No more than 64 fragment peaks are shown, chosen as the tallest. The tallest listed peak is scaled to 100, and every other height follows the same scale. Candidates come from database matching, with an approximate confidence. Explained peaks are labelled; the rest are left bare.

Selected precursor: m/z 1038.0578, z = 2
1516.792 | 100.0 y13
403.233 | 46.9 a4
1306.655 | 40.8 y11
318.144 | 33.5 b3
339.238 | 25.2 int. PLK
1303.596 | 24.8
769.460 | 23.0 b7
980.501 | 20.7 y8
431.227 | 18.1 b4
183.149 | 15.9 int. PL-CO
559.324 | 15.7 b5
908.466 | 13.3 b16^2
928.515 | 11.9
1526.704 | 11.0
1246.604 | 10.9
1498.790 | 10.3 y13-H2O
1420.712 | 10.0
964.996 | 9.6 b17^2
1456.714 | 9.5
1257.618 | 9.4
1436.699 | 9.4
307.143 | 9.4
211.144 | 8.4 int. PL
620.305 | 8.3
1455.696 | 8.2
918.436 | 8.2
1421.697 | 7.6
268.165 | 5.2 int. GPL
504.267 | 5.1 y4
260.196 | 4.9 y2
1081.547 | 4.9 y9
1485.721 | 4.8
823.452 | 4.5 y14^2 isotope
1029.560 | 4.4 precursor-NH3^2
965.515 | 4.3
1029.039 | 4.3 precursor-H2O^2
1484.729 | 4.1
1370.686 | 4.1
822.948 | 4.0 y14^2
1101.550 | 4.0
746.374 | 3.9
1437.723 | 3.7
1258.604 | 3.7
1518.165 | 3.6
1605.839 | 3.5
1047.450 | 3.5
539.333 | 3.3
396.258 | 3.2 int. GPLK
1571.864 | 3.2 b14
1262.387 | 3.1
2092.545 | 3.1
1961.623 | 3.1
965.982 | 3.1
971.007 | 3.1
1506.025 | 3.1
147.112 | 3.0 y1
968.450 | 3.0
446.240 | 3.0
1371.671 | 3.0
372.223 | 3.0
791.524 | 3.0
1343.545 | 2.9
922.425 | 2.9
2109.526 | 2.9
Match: YGPLKPLPQTPHLEEDLK
How sure: near certain, 99%
Precursor mass error: -4.3 ppm; Bond coverage: 9 of 17; Protein match: Myb-related protein B (MYBL2, P10244); Residues: 529-546; Observed mass: 2074.101 Da

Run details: Derived from Homo sapiens. The sample was digested using trypsin. Spectra were acquired by HCD fragmentation.